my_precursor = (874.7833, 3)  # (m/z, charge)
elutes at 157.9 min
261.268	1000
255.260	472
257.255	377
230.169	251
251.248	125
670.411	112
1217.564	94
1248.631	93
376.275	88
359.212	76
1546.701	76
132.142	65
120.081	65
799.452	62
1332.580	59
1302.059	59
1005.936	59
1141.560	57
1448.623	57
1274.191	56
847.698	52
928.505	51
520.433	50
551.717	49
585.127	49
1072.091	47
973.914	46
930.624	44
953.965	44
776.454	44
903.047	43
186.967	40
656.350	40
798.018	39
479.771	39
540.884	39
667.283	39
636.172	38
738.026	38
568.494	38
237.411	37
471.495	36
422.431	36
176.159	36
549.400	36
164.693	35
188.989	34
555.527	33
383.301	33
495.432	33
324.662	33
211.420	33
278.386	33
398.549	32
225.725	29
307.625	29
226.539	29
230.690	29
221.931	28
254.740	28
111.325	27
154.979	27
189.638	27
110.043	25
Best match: [TMT6plex]-EVFNK[TMT6plex]VDDC[Carbamidomethyl]EEEFFK[TMT6plex], fairly high, 90%
Calculated monoisotopic mass: 2621.3292 Da
Backbone bonds with an ion: 8 of 14
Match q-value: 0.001
Measured neutral mass: 2621.328 Da
Order not shown by the fragments: V2-K5, V6-D7, C9-E10
Peak identities: 120.081 -> immonium F; 230.169 -> cleaved tag; 359.212 -> b1; 376.275 -> y1; 670.411 -> y3; 799.452 -> y4; 928.505 -> y5; 1217.564 -> y7; 1332.580 -> y8; 1546.701 -> y10

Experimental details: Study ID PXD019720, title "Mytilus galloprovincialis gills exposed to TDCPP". Taxonomy: Mytilus galloprovincialis. Protein digestion was performed with trypsin. These spectra were measured on LTQ Orbitrap Elite.